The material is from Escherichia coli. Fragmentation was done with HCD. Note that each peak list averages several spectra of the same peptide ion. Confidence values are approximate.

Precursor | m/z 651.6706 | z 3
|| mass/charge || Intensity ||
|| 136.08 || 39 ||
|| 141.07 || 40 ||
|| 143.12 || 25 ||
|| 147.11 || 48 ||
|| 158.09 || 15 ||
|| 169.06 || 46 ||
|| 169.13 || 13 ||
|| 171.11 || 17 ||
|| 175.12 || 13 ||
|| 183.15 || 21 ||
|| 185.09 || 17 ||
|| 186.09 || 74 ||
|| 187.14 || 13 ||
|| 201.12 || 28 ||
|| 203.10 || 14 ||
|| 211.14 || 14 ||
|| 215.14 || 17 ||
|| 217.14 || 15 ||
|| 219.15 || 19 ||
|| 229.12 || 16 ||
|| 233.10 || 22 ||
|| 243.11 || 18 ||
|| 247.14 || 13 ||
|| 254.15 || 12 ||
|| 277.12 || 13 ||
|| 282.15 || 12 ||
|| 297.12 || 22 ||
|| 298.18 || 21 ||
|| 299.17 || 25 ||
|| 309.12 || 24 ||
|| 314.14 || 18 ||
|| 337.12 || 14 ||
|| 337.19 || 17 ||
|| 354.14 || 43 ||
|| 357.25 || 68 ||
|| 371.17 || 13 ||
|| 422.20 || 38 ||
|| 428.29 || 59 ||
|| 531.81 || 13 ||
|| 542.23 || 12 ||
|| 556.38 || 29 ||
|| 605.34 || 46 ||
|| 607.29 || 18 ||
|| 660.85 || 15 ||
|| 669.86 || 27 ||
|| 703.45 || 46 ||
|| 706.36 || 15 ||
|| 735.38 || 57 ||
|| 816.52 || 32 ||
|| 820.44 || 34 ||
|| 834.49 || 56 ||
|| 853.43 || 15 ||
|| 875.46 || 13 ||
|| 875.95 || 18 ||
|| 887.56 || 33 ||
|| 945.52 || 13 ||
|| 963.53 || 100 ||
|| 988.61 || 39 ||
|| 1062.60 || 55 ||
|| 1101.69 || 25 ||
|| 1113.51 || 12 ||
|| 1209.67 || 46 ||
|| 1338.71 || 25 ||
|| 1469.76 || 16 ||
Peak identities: y1 147.11, y3 357.25, y4 428.29, y5 556.38, y6 703.45, y7 834.49, y8 963.53, y9 1062.60, y9++ 531.81, y10 1209.67, y10++ 605.34, y11 1338.71, y11++ 669.86, y12 1469.76, y12++ 735.38, y14++ 820.44, b2 186.09, b3 314.14, b4 371.17, y8-H2O 945.52, y11-H2O++ 660.85, y15-H2O++ 875.46, y15-NH3++ 875.95, b2-NH3 169.06, b3-NH3 297.12, b4-NH3 354.14, a2 158.09, GI-CO internal 143.12, GI internal 171.11, PI-CO internal 183.15, VE-CO internal 201.12, PI internal 211.14, FV-CO internal 219.15, VE internal 229.12, NQ internal 243.11, FV internal 247.14, EF internal 277.12, QGI internal 299.17
Putative peptide: ANQGIMEFVEMFKAPIK - confident
Molecular formula: C89H141N21O24S2 | Bond coverage: 14 of 16 | Protein match: Serine/threonine kinase YeaG (yeaG, P0ACY3) | Organism: Escherichia coli | Order not fixed by the main ion series: A1-N2, P15-I16